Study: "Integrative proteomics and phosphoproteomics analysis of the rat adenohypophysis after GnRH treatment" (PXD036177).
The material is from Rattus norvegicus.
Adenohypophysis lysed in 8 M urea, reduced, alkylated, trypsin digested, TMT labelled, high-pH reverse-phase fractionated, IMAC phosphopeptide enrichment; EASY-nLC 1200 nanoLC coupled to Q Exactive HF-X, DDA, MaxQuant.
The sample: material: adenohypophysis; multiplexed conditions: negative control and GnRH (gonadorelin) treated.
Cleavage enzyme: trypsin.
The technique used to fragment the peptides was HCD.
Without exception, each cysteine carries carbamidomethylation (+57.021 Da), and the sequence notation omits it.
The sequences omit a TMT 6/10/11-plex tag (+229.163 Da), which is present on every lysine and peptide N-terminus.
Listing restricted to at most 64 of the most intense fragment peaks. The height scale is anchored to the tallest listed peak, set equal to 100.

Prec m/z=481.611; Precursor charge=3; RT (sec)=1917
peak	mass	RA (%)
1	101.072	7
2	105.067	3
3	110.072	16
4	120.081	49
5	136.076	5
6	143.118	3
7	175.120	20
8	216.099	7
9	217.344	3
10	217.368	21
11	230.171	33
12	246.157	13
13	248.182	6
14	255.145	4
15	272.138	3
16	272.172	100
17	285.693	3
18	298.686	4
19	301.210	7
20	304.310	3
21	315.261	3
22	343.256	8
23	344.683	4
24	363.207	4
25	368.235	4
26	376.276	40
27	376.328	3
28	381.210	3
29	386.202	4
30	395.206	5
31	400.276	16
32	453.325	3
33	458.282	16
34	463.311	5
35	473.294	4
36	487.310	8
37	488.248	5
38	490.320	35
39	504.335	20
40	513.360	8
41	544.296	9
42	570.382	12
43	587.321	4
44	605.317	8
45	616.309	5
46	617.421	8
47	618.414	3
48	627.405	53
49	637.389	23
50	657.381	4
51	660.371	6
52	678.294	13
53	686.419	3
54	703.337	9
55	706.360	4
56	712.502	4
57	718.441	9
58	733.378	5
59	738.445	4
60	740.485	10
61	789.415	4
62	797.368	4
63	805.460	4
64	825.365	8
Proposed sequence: AVLGGLSQTDPR (prob. 99%)
Mods: only the fixed ones | Chemical formula: C59[13C]4H108N17[15N]O20 | Calculated monoisotopic mass: 1441.8092 Da | Backbone bonds with an ion: 10 of 11 | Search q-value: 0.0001 | Neutral mass: 1441.811 Da | Residues the ladder does not order: T9-D10
Labelled peaks: imm. Q = 101.07 | y1 = 175.12 | tag ion = 230.17 | y2-NH3 = 255.15 | y2 = 272.17 | b1 = 301.21 | int GLSQ = 386.20 | b2 = 400.28 | y4 = 488.25 | b3 = 513.36 | b4 = 570.38 | y5 = 616.31 | b5 = 627.41 | y6 = 703.34 | b6 = 740.49